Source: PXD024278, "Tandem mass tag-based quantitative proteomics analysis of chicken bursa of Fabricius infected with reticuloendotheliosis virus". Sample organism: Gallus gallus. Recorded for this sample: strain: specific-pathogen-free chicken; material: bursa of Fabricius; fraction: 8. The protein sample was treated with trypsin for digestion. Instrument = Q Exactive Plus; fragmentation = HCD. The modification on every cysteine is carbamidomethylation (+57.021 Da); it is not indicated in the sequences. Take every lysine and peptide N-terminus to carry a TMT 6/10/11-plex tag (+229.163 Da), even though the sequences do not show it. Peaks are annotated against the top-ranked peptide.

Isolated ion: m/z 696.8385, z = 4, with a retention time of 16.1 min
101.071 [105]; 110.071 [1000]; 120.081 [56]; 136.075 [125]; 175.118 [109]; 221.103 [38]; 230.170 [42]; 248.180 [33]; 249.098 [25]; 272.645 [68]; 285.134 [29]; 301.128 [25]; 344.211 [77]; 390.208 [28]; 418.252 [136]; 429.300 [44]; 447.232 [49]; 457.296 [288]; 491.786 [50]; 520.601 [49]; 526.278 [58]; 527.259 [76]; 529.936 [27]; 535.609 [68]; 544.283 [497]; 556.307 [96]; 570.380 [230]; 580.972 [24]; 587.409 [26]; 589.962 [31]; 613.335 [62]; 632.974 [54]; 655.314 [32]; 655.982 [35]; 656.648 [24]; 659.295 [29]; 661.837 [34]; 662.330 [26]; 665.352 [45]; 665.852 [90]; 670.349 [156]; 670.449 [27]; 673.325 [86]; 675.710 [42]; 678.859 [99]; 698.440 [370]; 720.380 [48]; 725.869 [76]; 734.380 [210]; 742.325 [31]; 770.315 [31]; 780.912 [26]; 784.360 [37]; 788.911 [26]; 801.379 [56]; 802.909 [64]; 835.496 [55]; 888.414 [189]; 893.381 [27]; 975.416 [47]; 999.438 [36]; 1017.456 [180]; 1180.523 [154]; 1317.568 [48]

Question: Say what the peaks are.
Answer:
y1 175.12
y3 390.21
y4 447.23
y5 544.28
y5^2 272.65
y6 673.33
y7 801.38
y8 888.41
y9 1017.46
y10 1180.52
y11 1317.57
y11^2 659.30
y16^2 975.42
b1 344.21
b2 457.30
b3 570.38
b4 698.44
b5 835.50
b5^2 418.25
b6^2 491.79
b7^2 556.31
b9^2 670.35
b10^2 734.38
b11^2 802.91
b11^3 535.61
b12^3 589.96
b13^3 632.97
y5-17 527.26
y6-18 655.31
y7-17 784.36
y9-18 999.44
b9-17^2 661.84
b10-17^2 725.87
a2 429.30
HF internal 285.13
HY internal 301.13
IQHF internal 526.28
immonium Q 101.07
immonium H 110.07
immonium F 120.08
immonium Y 136.08
intact tag 230.17

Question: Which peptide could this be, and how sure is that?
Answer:
1. NIIQHFENNQHYESQEPGSQR | 99%

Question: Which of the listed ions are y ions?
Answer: y1, y3, y4, y5, y6, y7, y8, y9, y10, y11 and y16.